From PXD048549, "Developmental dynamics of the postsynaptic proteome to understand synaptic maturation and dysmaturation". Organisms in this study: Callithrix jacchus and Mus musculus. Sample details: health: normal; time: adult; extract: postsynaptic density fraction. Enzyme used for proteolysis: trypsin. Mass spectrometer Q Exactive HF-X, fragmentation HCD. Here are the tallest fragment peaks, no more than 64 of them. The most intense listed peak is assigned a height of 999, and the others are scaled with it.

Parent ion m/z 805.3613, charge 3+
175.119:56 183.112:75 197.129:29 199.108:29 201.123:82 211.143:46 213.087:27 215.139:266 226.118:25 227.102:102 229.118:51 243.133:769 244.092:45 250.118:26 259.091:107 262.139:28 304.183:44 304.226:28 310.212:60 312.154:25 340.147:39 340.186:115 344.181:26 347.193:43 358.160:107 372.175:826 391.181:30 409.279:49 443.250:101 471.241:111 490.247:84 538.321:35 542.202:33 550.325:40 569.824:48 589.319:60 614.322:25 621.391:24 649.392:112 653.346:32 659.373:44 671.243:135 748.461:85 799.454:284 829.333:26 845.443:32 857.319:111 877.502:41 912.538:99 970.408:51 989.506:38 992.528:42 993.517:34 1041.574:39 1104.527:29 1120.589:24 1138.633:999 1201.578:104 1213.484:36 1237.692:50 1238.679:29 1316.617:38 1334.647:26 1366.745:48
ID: HC(+58.01)TAAEWIQDPDGSWAQIAEK
Estimated probability: 0.90
Mods: carboxymethylation on C2
Theoretical neutral mass: 2413.0645 Da
Precursor error: -1.0 ppm
Bonds covered: 11 of 20
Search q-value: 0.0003
Source protein: Immunoglobulin superfamily member 8 (IGSF8, A0A5F4WKF3)
Protein positions: 345-365
Neutral mass: 2413.062 Da
Peptide ends: one end was not made by the enzyme
Order not fixed by the main ion series: H1-A5, G13-S14, A16-I18, A19-K21
Fragment assignments: 347.193 [y3], 659.373 [y6], 845.443 [y7], 989.506 [y9], 1104.527 [y10], 1201.578 [y11], 1316.617 [y12], 542.202 [b5], 671.243 [b6], 857.319 [b7], 970.408 [b8], 1213.484 [b10], 443.250 [y4-NH3], 829.333 [a7]